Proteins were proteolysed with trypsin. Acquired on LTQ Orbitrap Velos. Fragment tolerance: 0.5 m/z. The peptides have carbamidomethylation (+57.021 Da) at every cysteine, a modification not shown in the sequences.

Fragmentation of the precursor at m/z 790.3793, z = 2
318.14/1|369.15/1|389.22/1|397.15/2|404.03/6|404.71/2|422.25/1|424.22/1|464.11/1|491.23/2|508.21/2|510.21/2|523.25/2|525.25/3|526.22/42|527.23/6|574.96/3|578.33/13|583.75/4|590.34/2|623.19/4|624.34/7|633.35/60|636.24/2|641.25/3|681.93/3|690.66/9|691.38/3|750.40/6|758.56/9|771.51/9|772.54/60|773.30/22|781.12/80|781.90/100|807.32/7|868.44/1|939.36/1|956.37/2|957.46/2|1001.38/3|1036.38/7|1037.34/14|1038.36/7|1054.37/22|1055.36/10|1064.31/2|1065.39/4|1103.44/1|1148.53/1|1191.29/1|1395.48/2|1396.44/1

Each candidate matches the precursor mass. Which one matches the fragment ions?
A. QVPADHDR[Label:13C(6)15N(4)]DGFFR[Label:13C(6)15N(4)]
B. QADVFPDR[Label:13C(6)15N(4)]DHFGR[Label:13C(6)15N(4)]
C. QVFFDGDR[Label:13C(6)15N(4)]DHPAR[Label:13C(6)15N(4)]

Choice B (QADVFPDR[Label:13C(6)15N(4)]DHFGR[Label:13C(6)15N(4)]).

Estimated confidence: 0.99
Peak annotations:
- precursor-H2O^2+, 781.12
- y10^2+, 633.35
- y4, 526.22
- b9, 1054.37
- b7, 773.30
- b9-NH3, 1037.34
- b9 iso1, 1055.36
- y11^2+, 690.66
- y6, 807.32
- b9-NH3 iso1, 1038.36
- b9-H2O, 1036.38
- y4 iso1, 527.23
- y5-H2O, 623.19
- y9^2+, 583.75
- y8-H2O, 1001.38
- y11-H2O^2+, 681.93
- y8^2+, 510.21
- y4-H2O, 508.21
- b4-NH3, 397.15
- y9-H2O, 1148.53
- b8, 939.36